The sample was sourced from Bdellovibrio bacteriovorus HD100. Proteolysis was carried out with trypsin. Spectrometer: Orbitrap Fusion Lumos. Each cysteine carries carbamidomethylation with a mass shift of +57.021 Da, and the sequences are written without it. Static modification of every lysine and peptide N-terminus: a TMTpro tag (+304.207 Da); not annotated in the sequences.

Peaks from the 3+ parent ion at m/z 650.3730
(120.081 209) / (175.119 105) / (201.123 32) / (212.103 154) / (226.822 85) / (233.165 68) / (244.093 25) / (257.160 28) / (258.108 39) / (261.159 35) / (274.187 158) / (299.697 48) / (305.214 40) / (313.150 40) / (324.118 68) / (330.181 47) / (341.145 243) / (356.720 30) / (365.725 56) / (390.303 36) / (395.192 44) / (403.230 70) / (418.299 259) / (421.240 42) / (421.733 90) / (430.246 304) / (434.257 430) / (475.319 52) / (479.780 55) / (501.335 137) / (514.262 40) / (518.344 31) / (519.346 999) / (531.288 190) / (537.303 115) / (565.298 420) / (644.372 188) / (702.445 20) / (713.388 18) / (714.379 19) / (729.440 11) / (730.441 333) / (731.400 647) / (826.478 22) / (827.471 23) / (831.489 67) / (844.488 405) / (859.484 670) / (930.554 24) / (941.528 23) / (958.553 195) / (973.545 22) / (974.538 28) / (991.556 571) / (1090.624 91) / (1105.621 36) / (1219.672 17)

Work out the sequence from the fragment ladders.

The precursor's neutral mass is 1948.097 Da, given m/z 650.3730 and charge 3+.

y series | from C-terminus | start H2O + H+ (19.018):
y1 175.119: +156.101 = R
y2 274.187: +99.068 = V
y3 403.230: +129.043 = E
y4 531.288: +128.058 = Q
y5 644.372: +113.084 = L/I
y6 731.400: +87.028 = S
y7 844.488: +113.088 = L/I
y8 991.556: +147.068 = F
y9 1090.624: +99.068 = V
y10 1219.672: +129.048 = E
Difference between MH+ and the last y ion: 729.43 = unidentified residues

b series, N-terminal end first, starting from the mass of a proton (1.007):
b1 418.299: +417.292 = L/I with the terminal +304.21
b2 519.346: +101.047 = T
b4 730.441: +211.095 = perhaps N + P (order unknown)
b5 859.484: +129.043 = E
b6 958.553: +99.069 = V
b7 1105.621: +147.068 = F

What the steps support is LT[gap 211.095]EVFLSLQEVR; they leave the rest open. L stands for leucine or isoleucine, which have the same mass.

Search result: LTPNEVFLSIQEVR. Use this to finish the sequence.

The gap of 211.095 is PN, calculated 211.096.
Whole peptide: calculated 1948.095 Da, measured 1948.097.

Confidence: 0.99
Peaks accounted for: 120.081 is imm. F, 175.119 is y1, 201.123 is int. LS, 212.103 is int. PN, 233.165 is int. FL-CO, 244.093 is int. NE, 257.160 is y2-NH3, 258.108 is int. QE, 261.159 is int. FL, 274.187 is y2, 305.214 is intact tag, 313.150 is int. TPN, 341.145 is int. PNE, 390.303 is a1, 403.230 is y3, 418.299 is b1, 501.335 is b2-H2O, 514.262 is y4-NH3, 519.346 is b2, 531.288 is y4, 537.303 is y9-NH3^2, 644.372 is y5, 702.445 is a4, 713.388 is y6-H2O, 714.379 is y6-NH3, 730.441 is b4, 731.400 is y6, 826.478 is y7-H2O, 831.489 is a5, 844.488 is y7, 859.484 is b5, 930.554 is a6, 941.528 is b6-NH3, 958.553 is b6, 973.545 is y8-H2O, 974.538 is y8-NH3, 991.556 is y8, 1090.624 is y9, 1105.621 is b7, 1219.672 is y10